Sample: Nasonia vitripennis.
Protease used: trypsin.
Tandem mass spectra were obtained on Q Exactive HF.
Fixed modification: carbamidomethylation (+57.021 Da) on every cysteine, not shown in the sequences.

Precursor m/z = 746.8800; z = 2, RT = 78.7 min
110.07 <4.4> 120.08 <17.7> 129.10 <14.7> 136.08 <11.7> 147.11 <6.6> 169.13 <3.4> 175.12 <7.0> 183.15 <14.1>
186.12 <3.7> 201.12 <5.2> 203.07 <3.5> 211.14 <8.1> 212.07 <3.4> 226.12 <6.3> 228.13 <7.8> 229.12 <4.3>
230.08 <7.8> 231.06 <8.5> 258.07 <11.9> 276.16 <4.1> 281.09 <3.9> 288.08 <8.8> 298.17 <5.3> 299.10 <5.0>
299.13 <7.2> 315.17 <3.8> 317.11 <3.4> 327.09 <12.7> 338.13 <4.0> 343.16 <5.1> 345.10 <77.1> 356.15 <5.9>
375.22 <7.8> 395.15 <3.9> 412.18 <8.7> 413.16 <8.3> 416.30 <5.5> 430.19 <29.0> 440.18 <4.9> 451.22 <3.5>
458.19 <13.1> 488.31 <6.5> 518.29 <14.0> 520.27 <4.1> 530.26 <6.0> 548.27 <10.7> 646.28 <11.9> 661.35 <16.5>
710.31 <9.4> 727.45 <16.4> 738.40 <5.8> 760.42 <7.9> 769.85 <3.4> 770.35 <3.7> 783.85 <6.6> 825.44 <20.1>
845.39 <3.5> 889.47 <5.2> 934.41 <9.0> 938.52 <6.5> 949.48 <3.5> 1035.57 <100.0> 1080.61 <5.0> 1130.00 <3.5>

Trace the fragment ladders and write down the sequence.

A precursor at m/z 746.8800 with charge 2+ means a neutral mass of 1491.745 Da.

Here is the y series, read from the C-terminus and starting from water plus a proton (19.018):
y1 147.11: +128.09 = K
y2 276.16: +129.05 = E
y3 375.22: +99.06 = V
y4 488.31: +113.09 = L/I
y6 738.40: +250.09 = a gap that could be S + Y
y7 825.44: +87.04 = S
y8 938.52: +113.08 = L/I
y9 1035.57: +97.05 = P
Remainder from the last y ion to MH+: 457.18 = an unassigned stretch

b ions read from the N-terminal end; the starting point is a proton (1.007):
b2 231.06: +230.05 = maybe D + D
b3 288.08: +57.02 = G
b4 345.10: +57.02 = G
b5 458.19: +113.09 = L/I

Result: [gap 230.05]GGLPLS[gap 250.09]LVEK, incomplete where a mass is shown. I and L are not distinguished.

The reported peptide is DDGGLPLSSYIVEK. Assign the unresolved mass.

230.05 = DD (calculated 230.054)
250.09 = SY (calculated 250.095)
The whole peptide comes to 1491.746 Da, against 1491.745 measured.

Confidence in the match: 99%
What each peak is: 129.10 y1-H2O | 136.08 Imm-Y | 147.11 y1 | 183.15 int. LP-CO | 201.12 int. LS | 203.07 a2 | 211.14 int. LP | 228.13 int. GGL | 229.12 int. VE | 230.08 int. DGG | 231.06 b2 | 276.16 y2 | 288.08 b3 | 298.17 int. PLS | 317.11 a4 | 327.09 b4-H2O | 338.13 int. SSY | 343.16 int. DGGL | 345.10 b4 | 375.22 y3 | 430.19 a5 | 440.18 b5-H2O | 451.22 int. LSSY | 458.19 b5 | 488.31 y4 | 518.29 y9^2+ | 548.27 int. PLSSY | 661.35 int. PLSSYI | 738.40 y6 | 825.44 y7 | 938.52 y8 | 1035.57 y9